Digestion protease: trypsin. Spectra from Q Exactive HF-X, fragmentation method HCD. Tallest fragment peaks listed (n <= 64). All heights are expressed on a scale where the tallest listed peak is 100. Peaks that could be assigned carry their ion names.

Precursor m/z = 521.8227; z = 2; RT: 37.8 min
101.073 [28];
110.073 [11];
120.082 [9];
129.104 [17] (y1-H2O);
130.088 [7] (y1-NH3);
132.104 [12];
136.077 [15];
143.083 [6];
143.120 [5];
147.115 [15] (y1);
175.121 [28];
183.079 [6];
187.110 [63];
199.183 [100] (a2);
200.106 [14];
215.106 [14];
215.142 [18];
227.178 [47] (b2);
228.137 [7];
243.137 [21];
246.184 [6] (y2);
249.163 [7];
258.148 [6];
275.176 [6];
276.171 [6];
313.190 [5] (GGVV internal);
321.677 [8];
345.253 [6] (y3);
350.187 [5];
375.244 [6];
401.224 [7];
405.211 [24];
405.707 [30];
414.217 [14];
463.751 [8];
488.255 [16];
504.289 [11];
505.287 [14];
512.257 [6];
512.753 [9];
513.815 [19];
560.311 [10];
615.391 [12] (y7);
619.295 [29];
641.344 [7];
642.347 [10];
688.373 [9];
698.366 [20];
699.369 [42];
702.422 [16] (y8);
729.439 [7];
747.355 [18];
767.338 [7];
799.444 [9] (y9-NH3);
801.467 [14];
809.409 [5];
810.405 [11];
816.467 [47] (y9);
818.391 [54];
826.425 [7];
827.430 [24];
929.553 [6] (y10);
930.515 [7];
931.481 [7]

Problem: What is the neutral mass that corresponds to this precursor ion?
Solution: It comes to 1041.631 Da, via (m/z − 1.00728) × 2.

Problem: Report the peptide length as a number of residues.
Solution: 11 residues in total.

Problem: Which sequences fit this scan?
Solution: LLNSGGGVVVK
Confidence: very strong